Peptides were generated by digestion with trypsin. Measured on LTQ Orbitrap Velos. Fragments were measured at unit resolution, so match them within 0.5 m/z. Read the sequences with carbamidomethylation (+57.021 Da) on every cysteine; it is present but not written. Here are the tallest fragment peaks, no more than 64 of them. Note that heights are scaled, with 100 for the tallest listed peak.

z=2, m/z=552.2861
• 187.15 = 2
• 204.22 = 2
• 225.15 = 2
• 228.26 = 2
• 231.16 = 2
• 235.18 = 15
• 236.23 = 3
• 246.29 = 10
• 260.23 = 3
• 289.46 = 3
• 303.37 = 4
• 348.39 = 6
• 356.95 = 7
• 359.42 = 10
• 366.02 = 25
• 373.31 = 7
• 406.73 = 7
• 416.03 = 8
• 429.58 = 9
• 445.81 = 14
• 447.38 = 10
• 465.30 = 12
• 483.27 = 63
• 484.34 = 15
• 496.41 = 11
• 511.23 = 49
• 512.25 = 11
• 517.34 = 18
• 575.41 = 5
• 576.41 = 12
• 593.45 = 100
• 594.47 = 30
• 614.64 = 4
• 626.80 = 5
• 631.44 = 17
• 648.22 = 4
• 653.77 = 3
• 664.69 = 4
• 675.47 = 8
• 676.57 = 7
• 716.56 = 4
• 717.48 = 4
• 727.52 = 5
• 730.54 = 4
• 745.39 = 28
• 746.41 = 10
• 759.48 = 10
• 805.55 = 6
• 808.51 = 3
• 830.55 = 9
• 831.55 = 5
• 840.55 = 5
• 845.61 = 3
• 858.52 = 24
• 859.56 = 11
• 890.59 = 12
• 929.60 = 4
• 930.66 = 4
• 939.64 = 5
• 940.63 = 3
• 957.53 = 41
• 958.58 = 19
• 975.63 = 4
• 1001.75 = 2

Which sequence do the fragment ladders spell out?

At charge 2+, a precursor m/z of 552.2861 gives a neutral mass of 1102.558 Da.

In the y series, reading runs from the C-terminus and begins at water plus a proton (19.018):
y2 246.29: +227.27 = a gap, perhaps A + R, or K/Q + V, or L/I + N
y3 359.42: +113.13 = L/I
y4 496.41: +136.99 = H
y5 593.45: +97.04 = P
y6 730.54: +137.09 = H
y7 845.61: +115.07 = D
The gap from the last y ion to the whole peptide (MH+) is 257.95, which corresponds to a mass that would fit E + E

We read the b series from the N-terminus, starting from a proton (1.007):
b? 511.23: +510.22 = residues left unassigned
b? 745.39: +234.16 = a gap, perhaps A + Y, or F + S, or H + P, or M(+15.99) + S
b? 858.52: +113.13 = L/I
b? 957.53: +99.01 = V
The gap from the last b ion to the whole peptide (MH+, less water) is 128.02, which corresponds to K/Q

Result: [257.95]DHPHLV(K/Q), incomplete where a mass is shown. Read L as L or I.

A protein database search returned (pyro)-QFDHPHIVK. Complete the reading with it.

The gap of 257.95 is (pyro)-QF, calculated 258.100.
Its calculated mass is 1102.556 Da, and the precursor gives 1102.558.

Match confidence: 99%
Assigned peaks:
y2-H2O 228.26
a2 231.16
y2 246.29
y3 359.42
y6++ 366.02
a4 483.27
y4 496.41
b4 511.23
b4 13C 512.25
y5-H2O 575.41
y5-NH3 576.41
y5 593.45
y5 13C 594.47
a6 717.48
y6 730.54
b6 745.39
b6 13C 746.41
b7-H2O 840.55
y7 845.61
b7 858.52
b7 13C 859.56
a8 929.60
b8-H2O 939.64
b8 957.53
b8 13C 958.58
y8-NH3 975.63